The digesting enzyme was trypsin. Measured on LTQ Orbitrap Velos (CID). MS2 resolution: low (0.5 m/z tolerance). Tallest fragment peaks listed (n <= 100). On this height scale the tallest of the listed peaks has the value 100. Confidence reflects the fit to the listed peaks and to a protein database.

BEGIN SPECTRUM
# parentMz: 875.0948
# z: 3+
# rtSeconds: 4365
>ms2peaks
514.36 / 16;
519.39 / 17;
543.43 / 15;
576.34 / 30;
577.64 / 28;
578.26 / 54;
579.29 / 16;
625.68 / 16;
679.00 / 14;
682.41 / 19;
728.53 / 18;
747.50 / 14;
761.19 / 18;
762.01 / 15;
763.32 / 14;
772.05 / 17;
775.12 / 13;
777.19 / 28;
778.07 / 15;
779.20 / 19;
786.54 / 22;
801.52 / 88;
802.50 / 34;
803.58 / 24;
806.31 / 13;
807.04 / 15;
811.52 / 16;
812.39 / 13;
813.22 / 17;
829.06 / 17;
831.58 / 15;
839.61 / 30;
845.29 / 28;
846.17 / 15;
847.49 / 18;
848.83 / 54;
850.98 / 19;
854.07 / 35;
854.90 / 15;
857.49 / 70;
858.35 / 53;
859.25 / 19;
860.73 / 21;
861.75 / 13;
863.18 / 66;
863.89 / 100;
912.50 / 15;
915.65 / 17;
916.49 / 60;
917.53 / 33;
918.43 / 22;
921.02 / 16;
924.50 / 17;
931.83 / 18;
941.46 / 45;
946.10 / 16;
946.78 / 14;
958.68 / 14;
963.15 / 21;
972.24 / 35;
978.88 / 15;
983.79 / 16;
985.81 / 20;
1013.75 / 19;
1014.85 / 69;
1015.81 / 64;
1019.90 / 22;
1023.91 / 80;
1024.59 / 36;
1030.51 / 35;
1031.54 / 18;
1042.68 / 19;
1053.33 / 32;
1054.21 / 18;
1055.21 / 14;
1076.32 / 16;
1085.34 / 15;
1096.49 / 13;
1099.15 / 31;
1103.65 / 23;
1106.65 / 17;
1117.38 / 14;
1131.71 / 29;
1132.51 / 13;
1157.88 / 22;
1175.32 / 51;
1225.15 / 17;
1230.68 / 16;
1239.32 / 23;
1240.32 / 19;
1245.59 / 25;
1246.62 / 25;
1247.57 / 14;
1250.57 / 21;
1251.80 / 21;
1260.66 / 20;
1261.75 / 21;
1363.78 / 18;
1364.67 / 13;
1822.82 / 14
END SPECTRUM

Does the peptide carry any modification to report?
Yes, report oxidation on M4.

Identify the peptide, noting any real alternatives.
STEM[+15.9949]IPIESVFIETNDPQGPFGAK
Match probability: 99%
Lower-ranked matches: none

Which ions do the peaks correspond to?
519.39 -> y5+ | 576.34 -> y6+ | 578.26 -> b5+ | 579.29 -> b5+ M+1 | 682.41 -> b12++ | 761.19 -> y14++ | 801.52 -> y8+ | 802.50 -> y8+ M+1 | 854.07 -> y16++ | 916.49 -> y9+ | 1023.91 -> y19++ | 1024.59 -> b18++ | 1030.51 -> y10+ | 1031.54 -> y10+ M+1 | 1053.33 -> b19++ | 1103.65 -> b10+ | 1131.71 -> y11+ | 1132.51 -> y11+ M+1 | 1175.32 -> b21++ | 1239.32 -> b23++ | 1250.57 -> b11+ | 1260.66 -> y12+ | 1363.78 -> b12+ | 1364.67 -> b12+ M+1 | 1822.82 -> b16+

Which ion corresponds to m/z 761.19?
Identity of m/z 761.19: y14++ - the last 14 residues (FIETNDPQGPFGAK), charge 2+.

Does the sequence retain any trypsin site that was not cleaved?
Zero.